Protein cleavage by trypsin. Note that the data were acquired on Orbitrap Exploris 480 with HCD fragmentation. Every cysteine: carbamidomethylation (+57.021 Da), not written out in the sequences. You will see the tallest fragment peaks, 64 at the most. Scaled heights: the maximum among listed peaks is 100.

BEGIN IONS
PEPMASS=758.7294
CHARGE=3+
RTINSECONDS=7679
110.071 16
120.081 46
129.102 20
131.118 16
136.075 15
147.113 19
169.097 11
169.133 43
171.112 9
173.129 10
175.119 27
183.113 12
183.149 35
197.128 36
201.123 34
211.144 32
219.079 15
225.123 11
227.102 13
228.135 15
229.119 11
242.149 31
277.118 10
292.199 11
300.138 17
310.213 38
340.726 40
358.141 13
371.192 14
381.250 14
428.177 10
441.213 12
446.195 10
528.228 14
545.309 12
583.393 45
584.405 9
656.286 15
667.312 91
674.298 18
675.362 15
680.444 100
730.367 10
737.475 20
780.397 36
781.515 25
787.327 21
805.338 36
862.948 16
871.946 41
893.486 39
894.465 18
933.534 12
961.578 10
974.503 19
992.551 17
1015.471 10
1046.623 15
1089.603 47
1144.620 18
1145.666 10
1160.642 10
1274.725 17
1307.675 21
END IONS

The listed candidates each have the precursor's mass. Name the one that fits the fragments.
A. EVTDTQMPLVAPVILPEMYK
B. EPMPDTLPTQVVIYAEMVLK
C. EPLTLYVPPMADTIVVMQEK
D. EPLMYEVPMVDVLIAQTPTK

The peptide is EVTDTQMPLVAPVILPEMYK (A). Matching b and y ions: 13 for A, 3 for B, 2 for C and 2 for D.

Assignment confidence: firm, 99%
Annotated peaks: y1-H2O (129.102); immonium Y (136.075); y1 (147.113); a2 (201.123); b2 (229.119); y4-NH3++ (277.118); int(PLV) (310.213); int(PEM) (358.141); int(PLVA) (381.250); y3 (441.213); b5-H2O (528.228); y9++ (545.309); b6-H2O (656.286); y5 (667.312); b6 (674.298); y6 (780.397); b7-H2O (787.327); b7 (805.338); y7 (893.486); y8 (992.551); b9 (1015.471); y9 (1089.603); y10 (1160.642)